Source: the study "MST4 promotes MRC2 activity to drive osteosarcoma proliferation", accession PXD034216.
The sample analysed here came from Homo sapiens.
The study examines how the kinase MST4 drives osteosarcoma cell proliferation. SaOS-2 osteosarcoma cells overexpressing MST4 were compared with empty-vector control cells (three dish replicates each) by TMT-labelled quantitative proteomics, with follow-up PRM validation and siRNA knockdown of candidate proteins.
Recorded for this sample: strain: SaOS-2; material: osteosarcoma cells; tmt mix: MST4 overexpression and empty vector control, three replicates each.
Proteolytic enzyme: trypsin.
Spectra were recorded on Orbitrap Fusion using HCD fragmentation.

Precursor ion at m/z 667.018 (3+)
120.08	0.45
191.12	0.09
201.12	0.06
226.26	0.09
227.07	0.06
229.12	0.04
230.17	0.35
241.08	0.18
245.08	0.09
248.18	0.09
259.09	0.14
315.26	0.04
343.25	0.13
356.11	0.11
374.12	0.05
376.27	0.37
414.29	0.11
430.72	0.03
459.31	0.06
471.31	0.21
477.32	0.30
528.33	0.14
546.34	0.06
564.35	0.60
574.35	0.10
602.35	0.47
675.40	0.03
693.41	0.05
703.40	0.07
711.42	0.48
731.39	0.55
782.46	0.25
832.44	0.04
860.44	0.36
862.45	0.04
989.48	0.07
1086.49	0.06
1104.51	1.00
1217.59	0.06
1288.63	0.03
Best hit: [+229.1629]-LAGMEEEDLAFSTK[+229.1629]
Assignment confidence: confident, 99%
Monoisotopic mass: 1998.0385 Da
Bonds covered: 13 of 13
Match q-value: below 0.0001
Protein: General transcription and DNA repair factor IIH helicase/translocase subunit XPB (ERCC3, P19447)
Residues: 693-706
Neutral mass: 1998.032 Da
Labelled peaks: 376.27 = y1 | 477.32 = y2 | 564.35 = y3 | 711.42 = y4 | 782.46 = y5 | 343.25 = b1 | 414.29 = b2 | 471.31 = b3 | 602.35 = b4 | 731.39 = b5 | 860.44 = b6 | 989.48 = b7 | 1104.51 = b8 | 1217.59 = b9 | 1288.63 = b10 | 459.31 = y2-18 | 546.34 = y3-18 | 693.41 = y4-18 | 1086.49 = b8-18 | 315.26 = a1 | 574.35 = a4 | 703.40 = a5 | 832.44 = a6 | 201.12 = internal DL-28 | 227.07 = internal ED-18 | 229.12 = internal DL | 241.08 = internal EE-18 | 245.08 = internal ED | 259.09 = internal EE | 356.11 = internal EED-18 | 374.12 = internal EED | 120.08 = imm F | 230.17 = intact tag